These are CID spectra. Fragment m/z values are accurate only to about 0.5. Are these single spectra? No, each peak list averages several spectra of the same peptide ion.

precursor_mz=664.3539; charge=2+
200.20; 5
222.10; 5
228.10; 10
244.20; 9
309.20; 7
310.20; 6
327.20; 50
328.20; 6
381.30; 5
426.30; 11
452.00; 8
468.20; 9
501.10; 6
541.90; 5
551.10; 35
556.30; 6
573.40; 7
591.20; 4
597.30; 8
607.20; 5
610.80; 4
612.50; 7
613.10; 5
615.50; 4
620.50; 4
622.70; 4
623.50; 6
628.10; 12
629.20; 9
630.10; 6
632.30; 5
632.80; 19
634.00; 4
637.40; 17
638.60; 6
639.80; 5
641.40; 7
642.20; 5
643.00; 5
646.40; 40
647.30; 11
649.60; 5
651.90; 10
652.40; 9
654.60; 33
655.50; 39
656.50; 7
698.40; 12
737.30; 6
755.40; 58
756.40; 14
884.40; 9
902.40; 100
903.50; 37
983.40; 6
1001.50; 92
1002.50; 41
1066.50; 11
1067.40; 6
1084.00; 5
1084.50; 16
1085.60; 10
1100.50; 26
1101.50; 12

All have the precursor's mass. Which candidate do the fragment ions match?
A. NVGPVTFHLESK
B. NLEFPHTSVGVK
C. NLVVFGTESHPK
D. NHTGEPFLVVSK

Best fit: C
Count the b and y ions that match: 4 for A, 6 for B, 20 for C and 2 for D.

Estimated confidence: confident
Annotated peaks: [(244.20, "y2"), (381.30, "y3"), (468.20, "y4"), (597.30, "y5"), (698.40, "y6"), (755.40, "y7"), (902.40, "y8"), (452.00, "y8++"), (1001.50, "y9"), (1100.50, "y10"), (551.10, "y10++"), (228.10, "b2"), (327.20, "b3"), (426.30, "b4"), (573.40, "b5"), (1084.50, "b10"), (737.30, "y7-H2O"), (884.40, "y8-H2O"), (983.40, "y9-H2O"), (309.20, "b3-H2O"), (556.30, "b5-NH3"), (1066.50, "b10-H2O"), (200.20, "a2"), (655.50, "parent-H2O++"), (756.40, "y7 iso1"), (903.50, "y8 iso1"), (1002.50, "y9 iso1"), (1085.60, "b10 iso1"), (1101.50, "y10 iso1")]